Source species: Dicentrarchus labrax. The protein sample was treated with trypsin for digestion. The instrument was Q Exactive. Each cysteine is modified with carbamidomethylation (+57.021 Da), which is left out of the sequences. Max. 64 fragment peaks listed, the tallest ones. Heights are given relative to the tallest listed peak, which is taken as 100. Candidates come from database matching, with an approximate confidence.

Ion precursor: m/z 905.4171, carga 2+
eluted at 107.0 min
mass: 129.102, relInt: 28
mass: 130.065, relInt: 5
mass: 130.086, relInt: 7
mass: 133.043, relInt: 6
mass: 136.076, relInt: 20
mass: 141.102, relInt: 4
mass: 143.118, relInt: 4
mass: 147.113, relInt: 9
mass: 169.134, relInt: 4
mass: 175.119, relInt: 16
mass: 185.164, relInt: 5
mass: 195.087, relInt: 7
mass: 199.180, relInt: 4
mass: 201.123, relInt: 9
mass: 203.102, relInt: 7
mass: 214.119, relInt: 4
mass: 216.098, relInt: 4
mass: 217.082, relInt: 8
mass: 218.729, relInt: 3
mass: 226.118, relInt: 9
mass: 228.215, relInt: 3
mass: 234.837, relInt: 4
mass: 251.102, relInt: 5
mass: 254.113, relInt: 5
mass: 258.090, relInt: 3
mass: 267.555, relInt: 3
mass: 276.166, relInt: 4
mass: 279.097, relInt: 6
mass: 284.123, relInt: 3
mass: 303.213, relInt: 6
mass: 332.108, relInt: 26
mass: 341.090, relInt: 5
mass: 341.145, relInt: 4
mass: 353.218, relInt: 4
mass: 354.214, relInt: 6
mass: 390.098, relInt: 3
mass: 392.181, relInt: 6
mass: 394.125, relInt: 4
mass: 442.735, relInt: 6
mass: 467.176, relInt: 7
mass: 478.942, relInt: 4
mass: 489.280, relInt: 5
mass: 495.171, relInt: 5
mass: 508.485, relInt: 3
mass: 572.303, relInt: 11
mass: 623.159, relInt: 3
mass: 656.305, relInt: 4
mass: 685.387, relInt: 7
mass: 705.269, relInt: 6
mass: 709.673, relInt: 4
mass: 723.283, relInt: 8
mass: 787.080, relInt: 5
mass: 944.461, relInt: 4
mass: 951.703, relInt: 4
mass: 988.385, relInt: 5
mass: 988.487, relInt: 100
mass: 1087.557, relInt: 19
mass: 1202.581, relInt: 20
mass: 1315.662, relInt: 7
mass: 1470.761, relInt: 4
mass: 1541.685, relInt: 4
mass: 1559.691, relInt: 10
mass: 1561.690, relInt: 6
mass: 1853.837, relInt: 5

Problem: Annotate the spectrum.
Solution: y1 +R at 175.119, y4 +TVN at 489.280, y8 at 988.487, y9 +V at 1087.557, y10 +D at 1202.581, y11 +L at 1315.662, b2 +TD at 217.082, b3 +D at 332.108, b4 +Y at 495.171, b6 +LD at 723.283, b6-H2O at 705.269, a4 at 467.176, internal TV at 201.123, internal VN at 214.119, internal DY-CO at 251.102, internal PC at 258.090, internal DY at 279.097, internal DYL at 392.181, internal DDY at 394.125, immonium C(cam) at 133.043, immonium Y at 136.076

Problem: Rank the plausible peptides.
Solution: {"TDDYLDVPCLETVNR": 0.99}

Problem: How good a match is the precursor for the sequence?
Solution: Compared with the calculated m/z (905.4198), the error amounts to -3.0 ppm.

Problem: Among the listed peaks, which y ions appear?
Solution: y1, y4, y8, y9, y10 and y11.

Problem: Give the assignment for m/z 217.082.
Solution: The ion b2 gives the peak at m/z 217.082; it corresponds to the first 2 residues (TD), charge 1+.